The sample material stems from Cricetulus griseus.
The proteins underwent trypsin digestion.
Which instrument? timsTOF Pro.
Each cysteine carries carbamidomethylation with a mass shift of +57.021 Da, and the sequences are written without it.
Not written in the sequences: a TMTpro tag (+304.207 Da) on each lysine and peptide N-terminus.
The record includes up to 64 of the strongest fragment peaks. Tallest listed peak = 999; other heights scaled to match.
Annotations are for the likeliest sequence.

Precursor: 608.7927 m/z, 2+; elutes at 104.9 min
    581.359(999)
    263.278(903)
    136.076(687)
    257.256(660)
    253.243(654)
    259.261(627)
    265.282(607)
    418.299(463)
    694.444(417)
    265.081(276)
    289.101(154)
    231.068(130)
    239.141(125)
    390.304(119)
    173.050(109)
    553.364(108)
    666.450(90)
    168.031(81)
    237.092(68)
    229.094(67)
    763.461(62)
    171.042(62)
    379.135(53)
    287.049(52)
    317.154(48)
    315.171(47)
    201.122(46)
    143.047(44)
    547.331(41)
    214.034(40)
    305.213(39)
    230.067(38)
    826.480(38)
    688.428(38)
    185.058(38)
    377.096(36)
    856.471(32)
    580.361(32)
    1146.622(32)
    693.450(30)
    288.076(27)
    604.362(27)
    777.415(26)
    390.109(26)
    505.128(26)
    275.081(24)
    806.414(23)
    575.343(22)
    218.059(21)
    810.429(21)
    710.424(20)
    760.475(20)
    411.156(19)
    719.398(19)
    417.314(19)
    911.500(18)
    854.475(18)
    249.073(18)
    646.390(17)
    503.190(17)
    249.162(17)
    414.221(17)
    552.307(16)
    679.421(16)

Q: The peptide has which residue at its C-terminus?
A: That is aspartate (D).

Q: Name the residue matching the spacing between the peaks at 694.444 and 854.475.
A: Subtraction gives 160.031, which matches the residue mass of cysteine (C) with carbamidomethylation (160.031).

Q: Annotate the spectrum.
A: 249.07 = y2 | 418.30 = b1 | 581.36 = b2 | 694.44 = b3 | 854.48 = b4 | 911.50 = b5 | 505.13 = y5-H2O | 390.30 = a1 | 553.36 = a2 | 666.45 = a3 | 826.48 = a4 | 275.08 = CGG internal | 390.11 = CGGD internal | 136.08 = imm. Y | 305.21 = whole tag

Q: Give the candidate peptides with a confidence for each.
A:
1. LYLCGGDD: very strong, 99%

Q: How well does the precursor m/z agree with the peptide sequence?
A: That is an error of -4.7 ppm, since the calculated m/z is 608.7956.

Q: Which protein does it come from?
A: Annexin (Anxa2, A0A8C2QG32), residues 332 to 339.